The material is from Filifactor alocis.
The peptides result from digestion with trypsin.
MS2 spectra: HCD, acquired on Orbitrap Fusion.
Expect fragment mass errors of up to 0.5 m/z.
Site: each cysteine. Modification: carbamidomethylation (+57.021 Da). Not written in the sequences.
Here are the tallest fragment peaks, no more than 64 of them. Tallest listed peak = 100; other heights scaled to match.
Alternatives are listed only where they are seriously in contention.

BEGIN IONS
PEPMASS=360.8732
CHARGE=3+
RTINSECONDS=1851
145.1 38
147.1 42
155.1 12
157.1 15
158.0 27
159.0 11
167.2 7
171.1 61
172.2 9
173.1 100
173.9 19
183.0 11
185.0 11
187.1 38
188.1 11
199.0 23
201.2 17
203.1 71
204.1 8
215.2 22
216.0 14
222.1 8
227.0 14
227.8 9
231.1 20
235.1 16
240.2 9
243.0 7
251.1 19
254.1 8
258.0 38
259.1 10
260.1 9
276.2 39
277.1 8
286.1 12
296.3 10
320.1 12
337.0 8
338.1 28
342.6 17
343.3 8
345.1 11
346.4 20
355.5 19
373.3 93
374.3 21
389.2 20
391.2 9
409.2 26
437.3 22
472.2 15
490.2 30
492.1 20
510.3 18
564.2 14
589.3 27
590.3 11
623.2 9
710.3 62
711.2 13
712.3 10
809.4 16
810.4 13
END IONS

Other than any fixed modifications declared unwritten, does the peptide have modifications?
Negative.

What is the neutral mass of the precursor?
Mass (neutral) 1079.598 Da, computed as (m/z − 1.00728) × 3.

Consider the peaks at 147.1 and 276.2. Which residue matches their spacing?
Peak-to-peak difference 129.1; matches glutamate (E), residue mass 129.0.

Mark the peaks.
a2 145.1; y1 147.1; b2-H2O 155.1; b2 173.1; y3^2 187.1; b3-H2O 254.1; y2 276.2; b6^2 286.1; y3 373.3; y3 13C 374.3; y4 510.3; y6 710.3; y6 13C 711.2; y7 809.4

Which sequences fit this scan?
ATVVSLHPEK, firm

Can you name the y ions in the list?
y1, y2, y3, y4, y6 and y7.